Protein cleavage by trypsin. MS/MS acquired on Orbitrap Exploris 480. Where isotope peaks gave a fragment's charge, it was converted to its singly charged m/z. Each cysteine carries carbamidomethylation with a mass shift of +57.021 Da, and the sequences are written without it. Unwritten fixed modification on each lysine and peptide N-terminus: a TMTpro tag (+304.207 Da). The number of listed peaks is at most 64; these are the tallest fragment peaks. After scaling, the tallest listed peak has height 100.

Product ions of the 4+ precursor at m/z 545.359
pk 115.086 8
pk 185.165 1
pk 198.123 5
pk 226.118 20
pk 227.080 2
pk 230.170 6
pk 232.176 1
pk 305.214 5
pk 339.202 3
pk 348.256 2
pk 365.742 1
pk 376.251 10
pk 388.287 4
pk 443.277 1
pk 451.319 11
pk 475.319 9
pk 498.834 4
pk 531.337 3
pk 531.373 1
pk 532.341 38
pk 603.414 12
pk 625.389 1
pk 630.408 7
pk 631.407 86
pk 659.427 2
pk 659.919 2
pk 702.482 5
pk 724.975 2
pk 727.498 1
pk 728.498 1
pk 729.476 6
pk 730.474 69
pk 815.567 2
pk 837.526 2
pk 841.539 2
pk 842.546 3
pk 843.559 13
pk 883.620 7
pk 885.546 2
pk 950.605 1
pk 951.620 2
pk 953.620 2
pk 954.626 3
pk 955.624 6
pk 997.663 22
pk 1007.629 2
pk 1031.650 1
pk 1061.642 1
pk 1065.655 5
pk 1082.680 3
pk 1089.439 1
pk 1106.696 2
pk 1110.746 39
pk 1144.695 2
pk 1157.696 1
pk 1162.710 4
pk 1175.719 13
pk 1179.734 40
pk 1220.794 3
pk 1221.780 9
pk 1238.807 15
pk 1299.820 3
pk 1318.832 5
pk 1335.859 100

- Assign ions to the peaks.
  y1: 451.319
y2: 883.620
y3: 997.663
y4: 1110.746
y5: 1238.807
y6: 1335.859
y7++: 724.975
b1: 376.251
b2: 475.319
b3: 532.341
b4: 631.407
b5: 730.474
b6: 843.559
y5-NH3: 1221.780
y6-NH3: 1318.832
y6-NH3++: 659.919
a1: 348.256
a4: 603.414
a5: 702.482
a6: 815.567
PQ-CO internal: 198.123
PQ internal: 226.118
IPQ internal: 339.202
PQLNK internal: 885.546
tag ion: 305.214

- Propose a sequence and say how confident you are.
    AVGVVIPQLNKK | almost certain, 99%

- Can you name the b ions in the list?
  b1, b2, b3, b4, b5 and b6.

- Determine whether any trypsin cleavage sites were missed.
  1, after K11.